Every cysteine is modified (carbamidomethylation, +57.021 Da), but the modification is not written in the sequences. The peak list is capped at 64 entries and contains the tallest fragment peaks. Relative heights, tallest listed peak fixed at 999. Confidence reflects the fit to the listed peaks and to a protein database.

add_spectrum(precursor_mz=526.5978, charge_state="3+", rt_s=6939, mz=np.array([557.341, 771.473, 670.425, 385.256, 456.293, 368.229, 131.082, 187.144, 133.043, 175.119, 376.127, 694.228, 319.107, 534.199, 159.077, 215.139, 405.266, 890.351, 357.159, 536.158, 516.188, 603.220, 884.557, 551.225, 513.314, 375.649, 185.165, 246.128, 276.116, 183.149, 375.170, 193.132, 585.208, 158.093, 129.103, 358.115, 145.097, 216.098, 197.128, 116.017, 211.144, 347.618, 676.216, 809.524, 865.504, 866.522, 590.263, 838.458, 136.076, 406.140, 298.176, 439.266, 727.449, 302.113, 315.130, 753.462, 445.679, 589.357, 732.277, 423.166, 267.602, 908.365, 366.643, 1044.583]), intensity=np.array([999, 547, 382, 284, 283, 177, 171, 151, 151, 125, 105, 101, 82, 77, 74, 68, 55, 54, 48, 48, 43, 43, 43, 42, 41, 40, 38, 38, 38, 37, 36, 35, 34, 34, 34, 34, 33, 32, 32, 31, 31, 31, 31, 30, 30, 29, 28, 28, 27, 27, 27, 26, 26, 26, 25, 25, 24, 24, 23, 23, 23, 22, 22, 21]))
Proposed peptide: SACSQCITITAPLR, 99%
Elemental formula: C64H112N20O22S2 | Calculated mass: 1576.7701 Da | Precursor error: +0.9 ppm | Species: Helicobacter pylori
Marked peaks:
557.341 → y5+
771.473 → y7+
670.425 → y6+
385.256 → y3+
456.293 → y4+
368.229 → y3-NH3+
131.082 → a2+
187.144 → IT-CO internal
133.043 → C(cam) immonium
175.119 → y1+
376.127 → CSQ internal
694.228 → b6+
319.107 → b3+
534.199 → b5+
159.077 → b2+
215.139 → IT internal
890.351 → b8-H2O+
357.159 → CIT-H2O internal
536.158 → CSQC internal
516.188 → b5-H2O+
884.557 → y8+
183.149 → PL-CO internal
375.170 → CIT internal
193.132 → y3++
158.093 → y1-NH3+
216.098 → SQ internal
197.128 → IT-H2O internal
211.144 → PL internal
676.216 → b6-H2O+
406.140 → b4+
439.266 → y4-NH3+
753.462 → y7-H2O+
908.365 → b8+
1044.583 → y9+

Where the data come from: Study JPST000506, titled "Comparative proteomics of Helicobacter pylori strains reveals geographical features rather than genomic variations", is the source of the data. Sample details: organism: Helicobacter pylori. The protease here was trypsin.